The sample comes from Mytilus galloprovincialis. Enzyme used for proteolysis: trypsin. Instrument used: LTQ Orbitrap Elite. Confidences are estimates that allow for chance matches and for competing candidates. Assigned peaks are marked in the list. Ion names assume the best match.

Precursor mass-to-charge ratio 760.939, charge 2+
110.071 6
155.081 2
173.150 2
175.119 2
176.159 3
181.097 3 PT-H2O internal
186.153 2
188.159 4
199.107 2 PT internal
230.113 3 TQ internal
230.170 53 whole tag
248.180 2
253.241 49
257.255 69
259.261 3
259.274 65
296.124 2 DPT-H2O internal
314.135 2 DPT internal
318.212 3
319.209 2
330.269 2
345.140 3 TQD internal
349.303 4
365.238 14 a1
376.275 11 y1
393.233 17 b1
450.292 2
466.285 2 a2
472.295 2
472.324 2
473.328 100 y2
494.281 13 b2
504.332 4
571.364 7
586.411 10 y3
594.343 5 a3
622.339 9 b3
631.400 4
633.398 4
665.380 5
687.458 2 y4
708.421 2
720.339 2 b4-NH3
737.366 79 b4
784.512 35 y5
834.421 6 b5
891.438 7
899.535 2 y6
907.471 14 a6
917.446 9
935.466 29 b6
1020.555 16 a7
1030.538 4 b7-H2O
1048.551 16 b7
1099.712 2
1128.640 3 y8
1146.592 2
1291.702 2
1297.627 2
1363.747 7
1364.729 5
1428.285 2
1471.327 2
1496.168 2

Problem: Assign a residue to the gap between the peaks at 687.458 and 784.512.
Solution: The residue matching the gap of 97.054 is proline (P), residue mass 97.053.

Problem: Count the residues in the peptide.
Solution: 9 residues.

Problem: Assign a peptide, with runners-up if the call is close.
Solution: [TMT6plex]-YTQDPTIPK[TMT6plex] 99%

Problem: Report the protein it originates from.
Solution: Uncharacterized protein (MGAL_10B078685, A0A8B6CQW2), residues 36 to 44.